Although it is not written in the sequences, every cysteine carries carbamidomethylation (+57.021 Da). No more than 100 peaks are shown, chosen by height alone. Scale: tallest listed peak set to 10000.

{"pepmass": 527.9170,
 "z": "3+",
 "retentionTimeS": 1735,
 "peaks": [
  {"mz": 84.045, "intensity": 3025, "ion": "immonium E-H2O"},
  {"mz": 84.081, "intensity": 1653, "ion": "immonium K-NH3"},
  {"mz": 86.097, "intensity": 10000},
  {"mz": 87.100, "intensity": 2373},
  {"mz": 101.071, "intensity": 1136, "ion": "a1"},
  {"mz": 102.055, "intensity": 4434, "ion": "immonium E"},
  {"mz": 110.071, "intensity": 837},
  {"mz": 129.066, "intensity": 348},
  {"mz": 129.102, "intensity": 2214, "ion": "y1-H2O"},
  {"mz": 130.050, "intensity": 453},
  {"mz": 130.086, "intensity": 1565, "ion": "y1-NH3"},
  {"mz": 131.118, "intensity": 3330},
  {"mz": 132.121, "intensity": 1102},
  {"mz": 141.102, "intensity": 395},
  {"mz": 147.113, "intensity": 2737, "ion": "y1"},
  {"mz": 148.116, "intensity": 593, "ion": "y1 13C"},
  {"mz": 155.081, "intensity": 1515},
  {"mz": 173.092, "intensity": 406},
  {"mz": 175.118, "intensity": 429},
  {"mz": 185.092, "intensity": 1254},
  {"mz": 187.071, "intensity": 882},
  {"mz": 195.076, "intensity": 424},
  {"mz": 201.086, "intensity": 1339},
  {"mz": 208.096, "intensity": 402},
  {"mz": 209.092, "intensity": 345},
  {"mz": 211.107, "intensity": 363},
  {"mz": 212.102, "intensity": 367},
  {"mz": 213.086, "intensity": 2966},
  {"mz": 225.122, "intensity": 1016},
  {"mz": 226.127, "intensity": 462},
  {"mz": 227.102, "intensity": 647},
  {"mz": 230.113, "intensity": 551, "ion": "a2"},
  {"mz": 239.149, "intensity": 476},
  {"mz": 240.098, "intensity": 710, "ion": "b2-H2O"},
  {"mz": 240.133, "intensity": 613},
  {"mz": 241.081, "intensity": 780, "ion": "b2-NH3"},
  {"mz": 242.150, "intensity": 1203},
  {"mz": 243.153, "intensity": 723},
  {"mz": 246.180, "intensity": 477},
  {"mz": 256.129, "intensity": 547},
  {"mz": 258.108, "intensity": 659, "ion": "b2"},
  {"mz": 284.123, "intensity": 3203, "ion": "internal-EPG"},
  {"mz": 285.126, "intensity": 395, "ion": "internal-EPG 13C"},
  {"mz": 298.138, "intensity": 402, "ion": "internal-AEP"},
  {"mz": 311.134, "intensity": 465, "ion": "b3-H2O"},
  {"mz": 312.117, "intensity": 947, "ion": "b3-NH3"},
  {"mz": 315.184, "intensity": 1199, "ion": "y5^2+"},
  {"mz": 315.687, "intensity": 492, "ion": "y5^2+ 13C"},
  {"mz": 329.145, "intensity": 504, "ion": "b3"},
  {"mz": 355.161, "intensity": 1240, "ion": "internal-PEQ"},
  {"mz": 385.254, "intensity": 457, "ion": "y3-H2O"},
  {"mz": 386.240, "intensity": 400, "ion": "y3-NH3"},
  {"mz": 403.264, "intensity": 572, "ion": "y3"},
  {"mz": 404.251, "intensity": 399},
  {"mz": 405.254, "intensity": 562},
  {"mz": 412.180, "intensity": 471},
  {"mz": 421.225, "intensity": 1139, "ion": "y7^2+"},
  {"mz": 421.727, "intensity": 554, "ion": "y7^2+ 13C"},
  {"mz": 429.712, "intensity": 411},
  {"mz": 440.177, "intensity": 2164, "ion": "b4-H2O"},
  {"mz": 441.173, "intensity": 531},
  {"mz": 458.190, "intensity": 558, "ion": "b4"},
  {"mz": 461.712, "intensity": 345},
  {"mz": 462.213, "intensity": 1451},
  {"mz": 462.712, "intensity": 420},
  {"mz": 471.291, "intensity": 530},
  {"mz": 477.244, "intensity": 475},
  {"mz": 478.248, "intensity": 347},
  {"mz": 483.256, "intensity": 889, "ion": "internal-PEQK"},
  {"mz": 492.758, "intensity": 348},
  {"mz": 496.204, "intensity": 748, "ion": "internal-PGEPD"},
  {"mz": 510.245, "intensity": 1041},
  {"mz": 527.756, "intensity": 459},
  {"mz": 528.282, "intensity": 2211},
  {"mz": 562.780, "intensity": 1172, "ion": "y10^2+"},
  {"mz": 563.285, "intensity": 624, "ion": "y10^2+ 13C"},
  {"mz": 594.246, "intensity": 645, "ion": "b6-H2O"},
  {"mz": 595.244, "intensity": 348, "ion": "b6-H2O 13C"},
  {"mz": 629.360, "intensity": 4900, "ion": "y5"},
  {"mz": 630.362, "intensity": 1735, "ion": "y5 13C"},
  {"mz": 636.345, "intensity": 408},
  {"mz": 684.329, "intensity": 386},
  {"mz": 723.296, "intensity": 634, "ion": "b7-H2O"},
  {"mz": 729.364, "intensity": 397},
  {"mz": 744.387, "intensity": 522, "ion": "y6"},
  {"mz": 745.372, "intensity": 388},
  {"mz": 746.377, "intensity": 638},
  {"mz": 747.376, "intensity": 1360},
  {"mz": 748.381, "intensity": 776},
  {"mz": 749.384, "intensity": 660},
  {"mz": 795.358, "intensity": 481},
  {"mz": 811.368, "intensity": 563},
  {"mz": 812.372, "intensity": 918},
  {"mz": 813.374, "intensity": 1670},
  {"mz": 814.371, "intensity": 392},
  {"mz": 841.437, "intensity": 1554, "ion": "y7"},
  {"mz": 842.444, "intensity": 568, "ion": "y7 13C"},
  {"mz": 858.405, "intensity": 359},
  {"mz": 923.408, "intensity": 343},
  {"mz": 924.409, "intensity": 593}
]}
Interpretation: QEAEPGEPDPEQKK, probability 0.99
Intensity explained: 47% | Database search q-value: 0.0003 | Neutral mass: 1580.729 Da | Order taken from the database: Q1-E2, P5-E7, P10-E11, Q12-K13

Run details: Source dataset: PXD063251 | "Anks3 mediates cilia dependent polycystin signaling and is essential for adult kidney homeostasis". This one is from Mus musculus. Sample details: strain: Pkd1 flox/flox; Pax8rtTA; TetOCre; material: primary kidney cell culture; extract: anti-Anks3 immunoprecipitate, 75 kDa gel band. The sample was digested using trypsin. Instrument for these spectra: Q Exactive Plus.